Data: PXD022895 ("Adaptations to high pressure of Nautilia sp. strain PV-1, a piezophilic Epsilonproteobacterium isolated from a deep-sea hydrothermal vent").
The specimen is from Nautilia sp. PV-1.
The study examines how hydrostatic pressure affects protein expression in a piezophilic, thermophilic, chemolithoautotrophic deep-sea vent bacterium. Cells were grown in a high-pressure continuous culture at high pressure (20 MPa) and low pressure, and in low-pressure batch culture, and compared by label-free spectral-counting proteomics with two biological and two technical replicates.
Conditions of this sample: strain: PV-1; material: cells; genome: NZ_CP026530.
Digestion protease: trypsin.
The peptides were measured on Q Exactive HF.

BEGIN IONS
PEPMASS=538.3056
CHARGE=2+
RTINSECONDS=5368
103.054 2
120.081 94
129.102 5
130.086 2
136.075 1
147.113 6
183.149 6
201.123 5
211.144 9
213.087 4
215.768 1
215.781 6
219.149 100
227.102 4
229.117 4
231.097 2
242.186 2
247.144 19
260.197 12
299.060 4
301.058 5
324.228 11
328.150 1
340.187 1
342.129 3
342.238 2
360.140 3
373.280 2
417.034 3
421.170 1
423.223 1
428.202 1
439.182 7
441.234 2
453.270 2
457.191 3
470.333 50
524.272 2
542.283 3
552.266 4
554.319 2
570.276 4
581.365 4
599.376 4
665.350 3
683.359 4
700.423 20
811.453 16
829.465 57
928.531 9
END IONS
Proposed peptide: FVETEPLLK
Match probability: 0.99
PTMs: none
Chemical formula: C51H82N10O15
Explained intensity: 89%
Bond coverage: 8 of 8
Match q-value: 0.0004
From protein: Alkyl hydroperoxide reductase C (NAMH_0546, B9L8K4)
Precursor neutral mass: 1074.597 Da
Explained peaks: y_1 = 147.113, y_2 = 260.197, y_3 = 373.280, y_4 = 470.333, y_5 = 599.376, y_6 = 700.423, y_7 = 829.465, y_8 = 928.531, b_2 = 247.144, y_1-H2O = 129.102, y_1-NH3 = 130.086, y_2-H2O = 242.186, y_5-H2O = 581.365, y_7-H2O = 811.453, a_2 = 219.149, internal PL-CO = 183.149, internal VE-CO = 201.123, internal PL = 211.144, internal ET-H2O = 213.087, internal EP = 227.102, internal VE = 229.117, internal ET = 231.097, internal PLL = 324.228, internal TEP = 328.150, internal EPL = 340.187, internal ETE-H2O = 342.129, internal ETE = 360.140, internal TEPL = 441.234, internal EPLL = 453.270, internal ETEP = 457.191, Imm-F = 120.081